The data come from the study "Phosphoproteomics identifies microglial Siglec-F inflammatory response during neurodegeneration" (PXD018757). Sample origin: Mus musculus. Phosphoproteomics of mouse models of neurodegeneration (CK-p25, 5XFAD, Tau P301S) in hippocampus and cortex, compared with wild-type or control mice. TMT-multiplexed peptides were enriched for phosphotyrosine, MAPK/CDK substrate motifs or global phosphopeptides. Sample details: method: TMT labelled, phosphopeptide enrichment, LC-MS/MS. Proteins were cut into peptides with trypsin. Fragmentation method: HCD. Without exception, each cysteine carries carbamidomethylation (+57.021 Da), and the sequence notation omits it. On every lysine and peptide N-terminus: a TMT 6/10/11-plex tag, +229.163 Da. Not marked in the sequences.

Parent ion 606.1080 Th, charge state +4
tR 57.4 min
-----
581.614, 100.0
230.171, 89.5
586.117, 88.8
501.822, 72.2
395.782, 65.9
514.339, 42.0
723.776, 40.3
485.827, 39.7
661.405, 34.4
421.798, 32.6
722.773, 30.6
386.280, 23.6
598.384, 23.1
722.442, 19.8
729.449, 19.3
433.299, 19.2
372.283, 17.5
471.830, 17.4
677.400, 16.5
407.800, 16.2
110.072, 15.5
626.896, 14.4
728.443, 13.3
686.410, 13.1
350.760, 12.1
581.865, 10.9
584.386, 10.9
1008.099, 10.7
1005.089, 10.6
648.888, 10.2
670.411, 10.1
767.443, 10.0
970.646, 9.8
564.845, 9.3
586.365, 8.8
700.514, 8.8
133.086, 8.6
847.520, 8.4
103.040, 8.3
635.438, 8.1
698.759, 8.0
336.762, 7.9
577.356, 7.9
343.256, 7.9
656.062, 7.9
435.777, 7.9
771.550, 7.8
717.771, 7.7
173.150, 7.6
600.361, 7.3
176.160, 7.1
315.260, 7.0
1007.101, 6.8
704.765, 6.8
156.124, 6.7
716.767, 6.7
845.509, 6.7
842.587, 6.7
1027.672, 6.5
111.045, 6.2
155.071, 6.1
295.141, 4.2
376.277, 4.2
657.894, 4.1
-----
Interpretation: LKAAQGPAGS(ph)PDKGK
P(correct): 99%
Formula: C93[13C]16H186N23[15N]4O31P
Calculated mass: 2420.3964 Da
Precursor mass error: +2.7 ppm
Bonds covered: 12 of 14
Protein match: SRC kinase signaling inhibitor 1 (Srcin1, Q9QWI6)
Position in protein: 1176-1190
Measured neutral mass: 2420.403 Da
Order not fixed by the main ion series: P7-A8, P11-D12
Peaks accounted for: {"230.17": "tag ion", "315.26": "a_1", "343.26": "b_1", "350.76": "b_2++", "376.28": "y_1", "386.28": "b_3++", "395.78": "y_3++", "421.80": "b_4++", "433.30": "y_2", "485.83": "b_5++", "501.82": "y_5++", "514.34": "b_6++", "564.85": "y_7-H3PO4++", "581.61": "prec-H3PO4++++", "581.87": "prec-H3PO4++++ 13C", "598.38": "b_8++", "600.36": "y_8-H3PO4++", "626.90": "b_9++", "648.89": "y_9-H3PO4++", "661.41": "b_10-H3PO4++", "677.40": "y_10-H3PO4++", "700.51": "b_2", "767.44": "b_12-H3PO4++", "771.55": "b_3", "842.59": "b_4", "970.65": "b_5", "1027.67": "b_6"}